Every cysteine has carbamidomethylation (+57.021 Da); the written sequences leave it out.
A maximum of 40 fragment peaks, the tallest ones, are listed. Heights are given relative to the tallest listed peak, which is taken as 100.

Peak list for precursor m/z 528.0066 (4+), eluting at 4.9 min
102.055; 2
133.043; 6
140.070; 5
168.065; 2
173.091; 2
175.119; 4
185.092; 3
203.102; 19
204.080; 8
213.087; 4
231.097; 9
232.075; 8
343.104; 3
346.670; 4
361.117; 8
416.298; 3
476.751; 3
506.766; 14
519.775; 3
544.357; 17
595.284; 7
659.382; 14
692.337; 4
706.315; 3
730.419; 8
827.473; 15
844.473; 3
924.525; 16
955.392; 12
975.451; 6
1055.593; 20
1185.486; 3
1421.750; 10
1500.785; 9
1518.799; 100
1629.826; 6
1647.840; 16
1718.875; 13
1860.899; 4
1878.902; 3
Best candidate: TECAEPPRDEPPADGALKR
Match confidence: 99%
Also possible: none in contention
Theoretical neutral mass: 2107.9957 Da | Precursor error: +0.8 ppm | Bonds covered: 12 of 18 | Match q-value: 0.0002 | Neutral mass: 2107.997 Da
Peak assignments: 102.055 -> imm E | 133.043 -> imm C(cam) | 175.119 -> y1 | 203.102 -> a2 | 204.080 -> internal CA-CO | 213.087 -> b2-H2O | 231.097 -> b2 | 232.075 -> internal CA | 343.104 -> internal ECA-H2O | 361.117 -> internal ECA | 416.298 -> y3 | 544.357 -> y5 | 595.284 -> internal PPRDE | 659.382 -> y6 | 692.337 -> internal PPRDEP | 730.419 -> y7 | 827.473 -> y8 | 924.525 -> y9 | 1185.486 -> b10 | 1421.750 -> y13 | 1500.785 -> y14-H2O | 1518.799 -> y14 | 1629.826 -> y15-H2O | 1647.840 -> y15 | 1718.875 -> y16 | 1860.899 -> y17-H2O | 1878.902 -> y17

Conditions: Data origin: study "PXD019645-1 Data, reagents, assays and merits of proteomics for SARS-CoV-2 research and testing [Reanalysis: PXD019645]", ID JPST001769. The proteins underwent trypsin digestion. The mass spectrometer used for acquisition was Orbitrap Fusion Lumos.